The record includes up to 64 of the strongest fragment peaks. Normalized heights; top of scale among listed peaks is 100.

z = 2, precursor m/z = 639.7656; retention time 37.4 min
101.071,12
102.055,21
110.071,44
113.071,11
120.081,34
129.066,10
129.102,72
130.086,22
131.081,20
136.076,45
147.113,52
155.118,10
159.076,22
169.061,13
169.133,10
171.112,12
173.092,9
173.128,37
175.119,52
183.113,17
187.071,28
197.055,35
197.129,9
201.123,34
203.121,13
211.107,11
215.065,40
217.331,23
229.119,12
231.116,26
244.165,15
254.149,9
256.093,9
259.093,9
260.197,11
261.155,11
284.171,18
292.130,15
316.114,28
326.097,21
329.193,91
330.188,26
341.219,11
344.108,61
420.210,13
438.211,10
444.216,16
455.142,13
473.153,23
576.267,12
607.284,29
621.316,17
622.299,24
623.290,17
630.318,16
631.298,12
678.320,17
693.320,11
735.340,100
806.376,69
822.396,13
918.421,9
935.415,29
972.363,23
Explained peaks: y1 +R at 175.12, y3 +GP at 329.19, y4 +D at 444.22, y5 +Y at 607.28, y6 +A at 678.32, y7 +G at 735.34, y8 +A at 806.38, y9 +E at 935.42, b2 +[Acetyl]-DG at 215.07, b3 +E at 344.11, b4 +E at 473.15, b2-H2O at 197.06, b3-H2O at 326.10, b4-H2O at 455.14, a2 at 187.07, a3 at 316.11, AG-CO internal at 101.07, AG internal at 129.07, EE internal at 259.09, GAY internal at 292.13, E immonium at 102.06, Y immonium at 136.08
Best match: [Acetyl]-DGEEAGAYDGPR
Match probability: 65%
Competing matches: none close
Measured neutral mass: 1277.517 Da

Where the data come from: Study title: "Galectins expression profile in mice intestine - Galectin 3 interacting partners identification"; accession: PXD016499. Sample origin: Mus musculus. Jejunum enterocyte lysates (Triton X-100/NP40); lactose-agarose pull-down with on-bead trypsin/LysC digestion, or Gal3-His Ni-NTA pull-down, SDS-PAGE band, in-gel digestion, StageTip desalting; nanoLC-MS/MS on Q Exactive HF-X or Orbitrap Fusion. Sample details: strain: C57BL/6; material: jejunum enterocytes. Digested with trypsin. Fragmentation by HCD.